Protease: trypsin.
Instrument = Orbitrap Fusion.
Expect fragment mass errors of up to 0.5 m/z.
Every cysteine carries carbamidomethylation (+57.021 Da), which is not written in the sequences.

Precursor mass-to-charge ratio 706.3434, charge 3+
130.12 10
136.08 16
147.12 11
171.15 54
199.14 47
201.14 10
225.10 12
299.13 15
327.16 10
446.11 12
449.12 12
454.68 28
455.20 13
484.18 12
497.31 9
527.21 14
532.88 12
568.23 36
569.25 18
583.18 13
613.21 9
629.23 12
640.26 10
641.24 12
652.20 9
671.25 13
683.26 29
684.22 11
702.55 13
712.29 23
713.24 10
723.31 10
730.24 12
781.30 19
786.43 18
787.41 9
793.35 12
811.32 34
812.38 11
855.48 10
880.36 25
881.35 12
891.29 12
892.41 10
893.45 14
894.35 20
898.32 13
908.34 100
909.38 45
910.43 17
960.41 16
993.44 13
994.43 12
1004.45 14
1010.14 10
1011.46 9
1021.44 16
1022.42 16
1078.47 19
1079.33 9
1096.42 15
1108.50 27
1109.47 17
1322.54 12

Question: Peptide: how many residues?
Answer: 20 residues.

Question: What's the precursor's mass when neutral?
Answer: 2116.008 Da [(m/z − 1.00728) × 3].

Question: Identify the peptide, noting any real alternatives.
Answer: VVVEGSSHDVSLPQDNSGYK (almost certain)

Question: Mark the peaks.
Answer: 147.12 = y1; 568.23 = y5; 683.26 = y6; 811.32 = y7; 908.34 = y8; 454.68 = y8²⁺; 1021.44 = y9; 1108.50 = y10; 1322.54 = y12; 730.24 = y13²⁺; 960.41 = y18²⁺; 199.14 = b2; 484.18 = b5; 1096.42 = b11; 793.35 = y7-H2O; 1004.45 = y9-NH3; 1078.47 = b11-H2O; 171.15 = a2; 640.26 = b7-H2O or y18³⁺; 136.08 = imm. Y; 684.22 = y6+i; 812.38 = y7+i; 909.38 = y8+i; 1079.33 = b11-H2O+i; 1109.47 = y10+i

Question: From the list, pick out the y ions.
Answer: y1, y5, y6, y7, y8, y9, y10, y12, y13 and y18.

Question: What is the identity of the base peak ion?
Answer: m/z 908.34: y8, the last 8 residues (PQDNSGYK), charge 1+.